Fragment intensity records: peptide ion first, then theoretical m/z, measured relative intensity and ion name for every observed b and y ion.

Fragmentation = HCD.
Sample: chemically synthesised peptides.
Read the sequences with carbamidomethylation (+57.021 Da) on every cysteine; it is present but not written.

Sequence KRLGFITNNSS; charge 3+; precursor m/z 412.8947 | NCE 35
    106.050;100 y1
    193.082;34 y2
    228.158;2 b4 2+
    285.203;8 b2
    301.692;20 b5 2+
    358.234;44 b6 2+
    398.287;3 b3
    408.758;18 b7 2+
    455.309;9 b4
    465.780;57 b8 2+
    522.801;21 b9 2+
    566.317;2 b10 2+
    602.377;39 b5
    715.461;27 b6
    816.509;11 b7
    930.552;15 b8
    1044.595;1 b9

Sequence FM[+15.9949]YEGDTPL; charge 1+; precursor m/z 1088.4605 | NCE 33
    229.155;56 y2
    295.111;100 b2
    330.202;10 y3
    458.174;39 b3
    587.217;12 b4
    644.238;4 b5
    759.265;5 b6
    794.357;1 y7
    860.313;3 b7

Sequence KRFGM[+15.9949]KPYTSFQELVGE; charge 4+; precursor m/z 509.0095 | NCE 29
    148.060;48 y1
    205.082;100 y2
    285.203;1 b2
    304.150;9 y3
    382.715;1 b6 2+
    417.234;1 y4
    431.242;1 b7 2+
    453.901;2 b11 3+
    496.587;16 b12 3+
    512.773;1 b8 2+
    539.601;23 b13 3+
    546.277;1 y5
    563.297;2 b9 2+
    577.296;3 b14 3+
    606.813;3 b10 2+
    610.319;1 b15 3+
    636.329;1 b5
    680.348;17 b11 2+
    699.351;1 y12 2+
    744.377;27 b12 2+
    764.424;1 b6
    801.379;5 y14 2+
    808.898;88 b13 2+
    865.440;36 b14 2+

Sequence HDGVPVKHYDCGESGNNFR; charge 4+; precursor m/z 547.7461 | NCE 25
    127.050;1 b2 2+
    175.119;3 y1
    205.095;1 b4 2+
    253.093;9 b2
    253.622;11 b5 2+
    275.640;3 y4 2+
    303.156;1 b6 2+
    304.151;5 y5 2+
    310.115;1 b3
    322.187;10 y2
    347.667;33 y6 2+
    383.521;9 b10 3+
    409.183;32 b4
    412.188;1 y7 2+
    435.733;3 b8 2+
    436.230;21 y3
    436.865;7 b11 3+
    440.699;1 y8 2+
    455.872;14 b12 3+
    498.886;84 b13 3+
    506.236;1 b5
    517.264;4 b9 2+
    520.714;4 y9 2+
    527.897;42 b14 3+
    528.560;16 y13 3+
    546.904;9 b15 3+
    550.273;32 y4
    574.778;19 b10 2+
    584.918;4 b16 3+
    593.934;1 y15 3+
    605.304;5 b6
    607.295;63 y5
    622.932;3 b17 3+
    654.793;13 b11 2+
    683.304;26 b12 2+
    684.306;9 y18 3+
    694.327;100 y6
    747.825;47 b13 2+
    791.341;6 b14 2+
    792.336;3 y13 2+
    819.852;6 b15 2+
    823.369;9 y7
    876.873;1 b16 2+
    880.391;5 y8
    1040.421;1 y9

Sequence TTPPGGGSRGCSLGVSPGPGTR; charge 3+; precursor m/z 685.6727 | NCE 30
    203.103;7 b2
    292.661;5 y6 2+
    336.177;5 y7 2+
    430.241;1 y4
    487.262;2 y5
    584.315;17 y6
    671.347;11 y7
    770.416;2 y8
    801.394;4 y17 2+
    827.437;7 y9
    829.905;29 y18 2+
    878.431;100 y19 2+
    926.958;50 y20 2+
    1244.605;1 y13

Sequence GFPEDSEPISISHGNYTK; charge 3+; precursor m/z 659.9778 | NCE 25
    147.113;3 y1
    205.097;13 b2
    248.160;2 y2
    302.150;1 b3
    360.177;2 y6 2+
    403.693;3 y7 2+
    431.193;1 b4
    460.235;2 y8 2+
    503.751;4 y9 2+
    546.219;1 b5
    582.288;4 y5
    608.820;19 y11 2+
    673.341;4 y12 2+
    716.857;10 y13 2+
    719.347;4 y6
    774.370;38 y14 2+
    806.379;7 y7
    838.892;23 y15 2+
    887.418;100 y16 2+
    916.410;2 b17 2+
    919.463;3 y8
    1006.495;6 y9
    1216.632;7 y11
    1432.707;1 y13

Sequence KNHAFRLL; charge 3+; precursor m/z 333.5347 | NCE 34
    132.102;12 y1
    190.606;4 b3 2+
    243.145;1 b2
    245.186;7 y2
    299.658;1 b5 2+
    378.729;29 y6 2+
    380.204;10 b3
    401.287;34 y3
    435.751;11 y7 2+
    548.355;100 y4
    619.393;89 y5
    756.452;3 y6

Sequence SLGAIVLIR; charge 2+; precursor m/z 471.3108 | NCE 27
    175.119;3 y1
    201.123;22 b2
    258.145;13 b3
    288.203;2 y2
    307.223;1 y5 2+
    329.182;9 b4
    342.742;1 y6 2+
    371.253;1 y7 2+
    401.287;7 y3
    427.795;1 y8 2+
    442.266;2 b5
    500.355;23 y4
    541.334;1 b6
    613.440;23 y5
    654.419;1 b7
    684.477;7 y6
    741.498;100 y7
    854.582;1 y8

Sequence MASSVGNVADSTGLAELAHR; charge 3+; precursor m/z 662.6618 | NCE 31
    175.119;30 y1
    203.085;76 b2
    290.117;24 b3
    312.178;32 y2
    313.174;3 y5 2+
    348.693;7 y6 2+
    377.149;6 b4
    383.215;43 y3
    405.235;3 y7 2+
    433.746;8 y8 2+
    476.217;5 b5
    484.270;8 y9 2+
    496.299;40 y4
    527.786;13 y10 2+
    585.299;12 y11 2+
    620.818;52 y12 2+
    625.342;50 y5
    647.282;8 b7
    670.352;22 y13 2+
    696.379;99 y6
    727.373;20 y14 2+
    746.350;7 b8
    755.884;98 y15 2+
    805.418;28 y16 2+
    809.463;29 y7
    817.387;2 b9
    848.934;22 y17 2+
    866.484;88 y8
    892.450;40 y18 2+
    927.969;18 y19 2+
    932.414;2 b10
    967.532;43 y9
    1054.564;66 y10
    1169.591;76 y11
    1177.515;3 b13
    1240.628;100 y12
    1339.696;14 y13
    1453.739;4 y14
    1510.761;12 y15